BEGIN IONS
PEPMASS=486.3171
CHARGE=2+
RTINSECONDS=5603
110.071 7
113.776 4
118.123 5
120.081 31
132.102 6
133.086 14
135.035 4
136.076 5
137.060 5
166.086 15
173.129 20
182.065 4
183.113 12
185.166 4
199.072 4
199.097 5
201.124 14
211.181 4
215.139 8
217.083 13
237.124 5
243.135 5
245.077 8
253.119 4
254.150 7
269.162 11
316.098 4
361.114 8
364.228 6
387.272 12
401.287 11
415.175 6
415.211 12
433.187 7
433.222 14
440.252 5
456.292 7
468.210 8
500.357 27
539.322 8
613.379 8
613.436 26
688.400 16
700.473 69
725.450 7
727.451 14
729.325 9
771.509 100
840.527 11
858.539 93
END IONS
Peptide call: LSASLVRIL, probability 99%
Mods: none | Cleavages seen: 8 of 8 | From protein: NACHT, LRR and PYD domains-containing protein 2 (NLRP2, Q9NX02) | Position in protein: 711-719 | Precursor neutral mass: 970.620 Da
Peak assignments:
y1: 132.10
a2: 173.13
b2-H2O: 183.11
b2: 201.12
b3-H2O: 254.15
b7 2+: 364.23
y3: 401.29
internal SLVR: 456.29
y4: 500.36
y5: 613.44
y6: 700.47
b7: 727.45
y7: 771.51
b8: 840.53
y8: 858.54

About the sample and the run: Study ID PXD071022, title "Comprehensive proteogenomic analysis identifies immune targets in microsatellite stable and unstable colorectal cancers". Species of origin: Homo sapiens. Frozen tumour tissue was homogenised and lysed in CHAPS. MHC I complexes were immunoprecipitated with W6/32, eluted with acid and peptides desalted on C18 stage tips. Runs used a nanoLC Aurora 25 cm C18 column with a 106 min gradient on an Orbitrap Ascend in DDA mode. Experimental condition: material: primary tumor tissue (large intestine); clinical group: colorectal adenocarcinoma; extract: HLA class I peptides (W6/32 immunoprecipitation). Enzyme field: none; sample not digested. What were the spectra measured on? Orbitrap Ascend.